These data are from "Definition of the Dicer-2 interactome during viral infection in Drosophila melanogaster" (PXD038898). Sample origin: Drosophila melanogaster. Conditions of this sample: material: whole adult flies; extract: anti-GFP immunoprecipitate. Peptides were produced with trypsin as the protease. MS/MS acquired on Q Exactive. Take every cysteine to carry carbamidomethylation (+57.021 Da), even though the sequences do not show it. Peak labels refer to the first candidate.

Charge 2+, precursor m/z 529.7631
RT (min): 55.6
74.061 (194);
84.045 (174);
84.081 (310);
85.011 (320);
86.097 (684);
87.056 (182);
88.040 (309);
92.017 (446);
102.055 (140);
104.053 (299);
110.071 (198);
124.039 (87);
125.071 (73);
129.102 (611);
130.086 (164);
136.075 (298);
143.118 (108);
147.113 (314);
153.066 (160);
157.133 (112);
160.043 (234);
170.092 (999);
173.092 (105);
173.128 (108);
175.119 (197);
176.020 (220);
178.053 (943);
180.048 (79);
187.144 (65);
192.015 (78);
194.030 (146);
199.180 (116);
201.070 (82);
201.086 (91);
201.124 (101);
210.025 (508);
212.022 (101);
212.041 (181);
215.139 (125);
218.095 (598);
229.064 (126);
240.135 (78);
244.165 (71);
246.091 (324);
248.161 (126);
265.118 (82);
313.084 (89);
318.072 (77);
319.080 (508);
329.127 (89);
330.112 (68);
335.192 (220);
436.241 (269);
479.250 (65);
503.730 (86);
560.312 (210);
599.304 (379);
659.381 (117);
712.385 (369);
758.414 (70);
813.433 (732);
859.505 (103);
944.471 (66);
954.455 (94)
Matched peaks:
m/z 147.113: y1
m/z 248.161: y2
m/z 335.192: y3
m/z 436.241: y4
m/z 599.304: y5
m/z 712.385: y6
m/z 813.433: y7
m/z 944.471: y8
m/z 246.091: b2
m/z 129.102: y1-H2O
m/z 130.086: y1-NH3
m/z 229.064: b2-NH3
m/z 329.127: b3-H2O
m/z 330.112: b3-NH3
m/z 87.056: a1
m/z 218.095: a2
m/z 479.250: internal TLYT
m/z 74.061: imm. T
m/z 84.081: imm. K-NH3
m/z 86.097: imm. L/I
m/z 104.053: imm. M
m/z 136.075: imm. Y
First choice: NMTLYTSTK (secure, 99%)
Modified residues: none | Calculated monoisotopic mass: 1057.5114 Da | Cleavages seen: 8 of 8 | Source protein: LD15586p (l(2)k09913, Q7K274) | Position in protein: 119-127 | Observed mass: 1057.512 Da | Residues whose order the peaks leave open: none